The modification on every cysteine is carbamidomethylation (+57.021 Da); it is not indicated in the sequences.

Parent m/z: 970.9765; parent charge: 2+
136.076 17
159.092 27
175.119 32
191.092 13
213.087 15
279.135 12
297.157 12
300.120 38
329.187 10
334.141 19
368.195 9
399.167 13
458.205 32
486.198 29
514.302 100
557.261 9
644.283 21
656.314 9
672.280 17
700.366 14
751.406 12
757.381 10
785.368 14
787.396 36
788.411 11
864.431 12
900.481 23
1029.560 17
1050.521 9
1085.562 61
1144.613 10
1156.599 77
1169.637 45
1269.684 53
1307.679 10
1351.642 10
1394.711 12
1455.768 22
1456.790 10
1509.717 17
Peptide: SPDWWLAGQISGEPAQAK
ID confidence: 0.99
Not ruled out: none
Mods: none; Formula: C88H129N23O27; Mass error: -2.3 ppm; Matched intensity: 68%; Residues the ladder does not order: S1-D3, G8-Q9, G12-E13, P14-K18
Identified fragments: 159.09 [W immonium], 213.09 [PD internal], 297.16 [PAQ internal], 300.12 [b3], 329.19 [y3-NH3], 368.20 [PAQA internal], 399.17 [PDW internal], 458.21 [a4], 486.20 [b4], 514.30 [y5], 644.28 [a5], 672.28 [b5], 700.37 [y7], 785.37 [b6], 787.40 [y8], 900.48 [y9], 1085.56 [y11], 1156.60 [y12], 1269.68 [y13], 1455.77 [y14]

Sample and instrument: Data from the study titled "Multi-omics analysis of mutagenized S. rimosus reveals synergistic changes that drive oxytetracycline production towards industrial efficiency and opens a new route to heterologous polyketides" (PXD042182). Sample species: Streptomyces rimosus subsp. rimosus. The sample: material: cells. The protein sample was treated with trypsin for digestion. Run on Q Exactive HF. Fragments with a clear isotope pattern were recalculated as singly charged ions.